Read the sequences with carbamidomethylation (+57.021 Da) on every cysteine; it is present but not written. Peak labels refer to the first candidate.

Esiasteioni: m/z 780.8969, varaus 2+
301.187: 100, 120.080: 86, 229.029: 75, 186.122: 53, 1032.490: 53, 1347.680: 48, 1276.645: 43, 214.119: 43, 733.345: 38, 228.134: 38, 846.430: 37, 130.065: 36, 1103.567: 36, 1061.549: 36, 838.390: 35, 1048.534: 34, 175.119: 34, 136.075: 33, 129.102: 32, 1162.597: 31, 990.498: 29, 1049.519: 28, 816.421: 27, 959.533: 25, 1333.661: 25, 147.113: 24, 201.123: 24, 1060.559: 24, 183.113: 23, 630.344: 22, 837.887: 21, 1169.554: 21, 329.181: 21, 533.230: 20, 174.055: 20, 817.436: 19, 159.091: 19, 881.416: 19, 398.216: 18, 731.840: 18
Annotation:
mz,ion
175.12,y1
533.23,y5
733.35,y7
846.43,y8
1060.56,y10
1276.65,y12
1347.68,y13
214.12,b2
186.12,a2
Call: NVASETLLSLGEDGR
Estimated confidence: 98%
Not ruled out: none close
Chemical formula: C64H109N19O26
Monoisotopic mass: 1559.7791 Da
Precursor mass error: +0.1 ppm
Bond coverage: 7 of 14
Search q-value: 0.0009
Protein match: Rho family-interacting cell polarization regulator 2 (RIPOR2, Q9Y4F9)
Protein's organism: Homo sapiens
Observed mass: 1559.779 Da
Order taken from the database: N1-V2, S4-E5, T6-L7, S9-L10, G11-G14
Likely also present: INTESSLWSLEPGK, charge 2, m/z 780.90; its peaks: y1 147.11, b2 228.13, y3 301.19, b3 329.18, y6 630.34, y7 816.42, y10 1103.57, y12 1333.66

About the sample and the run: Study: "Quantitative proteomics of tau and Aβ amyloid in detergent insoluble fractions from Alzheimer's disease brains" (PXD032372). The origin of the sample is Homo sapiens. Conditions of this sample: material: frontal cortex; clinical group: Alzheimer's disease. Peptides were produced with trypsin as the protease. Data were collected with HCD fragmentation on Orbitrap Eclipse.